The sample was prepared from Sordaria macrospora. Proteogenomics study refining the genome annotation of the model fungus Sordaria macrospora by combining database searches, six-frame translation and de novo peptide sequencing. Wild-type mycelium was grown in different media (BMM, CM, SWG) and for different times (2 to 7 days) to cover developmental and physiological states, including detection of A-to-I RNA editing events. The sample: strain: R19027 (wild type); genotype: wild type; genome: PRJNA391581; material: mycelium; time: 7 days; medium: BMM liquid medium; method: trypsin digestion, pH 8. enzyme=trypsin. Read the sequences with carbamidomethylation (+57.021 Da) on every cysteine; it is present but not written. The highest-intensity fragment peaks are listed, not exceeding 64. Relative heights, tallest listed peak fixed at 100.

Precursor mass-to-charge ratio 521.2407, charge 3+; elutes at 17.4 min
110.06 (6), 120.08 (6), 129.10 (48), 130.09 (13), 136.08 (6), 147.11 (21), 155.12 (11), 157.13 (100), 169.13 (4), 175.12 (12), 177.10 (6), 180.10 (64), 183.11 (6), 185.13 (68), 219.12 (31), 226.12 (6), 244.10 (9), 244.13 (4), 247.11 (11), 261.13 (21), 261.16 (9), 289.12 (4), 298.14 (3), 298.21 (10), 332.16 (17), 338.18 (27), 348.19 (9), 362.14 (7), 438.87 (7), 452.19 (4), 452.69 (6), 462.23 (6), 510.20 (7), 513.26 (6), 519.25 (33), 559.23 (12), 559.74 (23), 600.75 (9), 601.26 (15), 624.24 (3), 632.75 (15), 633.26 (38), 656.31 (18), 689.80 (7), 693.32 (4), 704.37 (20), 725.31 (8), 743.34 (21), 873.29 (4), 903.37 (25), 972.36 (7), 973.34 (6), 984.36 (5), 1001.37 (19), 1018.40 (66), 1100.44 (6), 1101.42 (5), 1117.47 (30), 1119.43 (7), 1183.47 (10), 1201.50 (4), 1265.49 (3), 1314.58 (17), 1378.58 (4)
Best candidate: LAIM[Oxidation]VDCSHGNSNK
Certainty: 99%
Calculated mass: 1560.7025 Da | Share of listed intensity explained: 62% | Bond coverage: 12 of 13 | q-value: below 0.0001 | Protein's organism: Sordaria macrospora
Peak assignments: 147.11 -> y1; 261.16 -> y2; 348.19 -> y3; 462.23 -> y4; 519.25 -> y5; 656.31 -> y6; 743.34 -> y7; 903.37 -> y8; 452.19 -> y8^2; 1018.40 -> y9; 1117.47 -> y10; 559.23 -> y10^2; 632.75 -> y11^2; 185.13 -> b2; 298.21 -> b3; 129.10 -> y1-H2O; 130.09 -> y1-NH3; 244.13 -> y2-NH3; 1001.37 -> y9-NH3; 1100.44 -> y10-NH3; 600.75 -> y11-CH4SO^2; 624.24 -> y11-NH3^2; 157.13 -> a2; 219.12 -> int(M[Oxidation]V-CO); 247.11 -> int(M[Oxidation]V); 261.13 -> int(IM[Oxidation]); 332.16 -> int(AIM[Oxidation]); 362.14 -> int(M[Oxidation]VD)